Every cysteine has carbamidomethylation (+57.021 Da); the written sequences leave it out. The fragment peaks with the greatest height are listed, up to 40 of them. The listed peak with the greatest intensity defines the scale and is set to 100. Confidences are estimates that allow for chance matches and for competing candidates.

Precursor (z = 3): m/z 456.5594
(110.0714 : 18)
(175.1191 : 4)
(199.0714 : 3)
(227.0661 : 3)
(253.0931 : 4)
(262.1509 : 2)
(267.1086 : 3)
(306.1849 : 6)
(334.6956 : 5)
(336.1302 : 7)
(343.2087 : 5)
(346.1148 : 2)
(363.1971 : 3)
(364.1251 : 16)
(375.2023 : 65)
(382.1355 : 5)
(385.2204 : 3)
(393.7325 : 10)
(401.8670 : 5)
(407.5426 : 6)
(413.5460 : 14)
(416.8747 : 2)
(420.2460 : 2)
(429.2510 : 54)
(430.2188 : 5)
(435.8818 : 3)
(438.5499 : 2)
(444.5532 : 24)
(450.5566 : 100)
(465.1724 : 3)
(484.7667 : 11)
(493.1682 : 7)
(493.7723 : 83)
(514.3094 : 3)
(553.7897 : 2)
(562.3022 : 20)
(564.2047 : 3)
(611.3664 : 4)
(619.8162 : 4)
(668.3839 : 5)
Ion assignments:
175.1191 y1
262.1509 y2
343.2087 y6++
393.7325 y7++
429.2510 y8++
493.7723 y9++
562.3022 y10++
375.2023 y10+++
619.8162 y11++
413.5460 y11+++
382.1355 b3
514.3094 y4-NH3
611.3664 y5-NH3
306.1849 y5-NH3++
668.3839 y6-NH3
334.6956 y6-NH3++
385.2204 y7-NH3++
420.2460 y8-H2O++
484.7667 y9-H2O++
553.7897 y10-NH3++
227.0661 b2-H2O
364.1251 b3-H2O
493.1682 b4-H2O
564.2047 b5-H2O
450.5566 p-H2O+++
253.0931 DH internal
267.1086 HE internal
110.0714 immonium H
Top hit: EDHEATGPRLSR - confident, 99%
Chemical formula: C55H90N20O21; Monoisotopic mass: 1366.6589 Da; Precursor error: -1.9 ppm; Explained intensity: 88%; Bonds covered: 8 of 11; Precursor neutral mass: 1366.656 Da; Order not fixed by the main ion series: G7-L10

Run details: The sample: run type: standard. These are HCD spectra. No biological sample was used; the peptides were synthesised.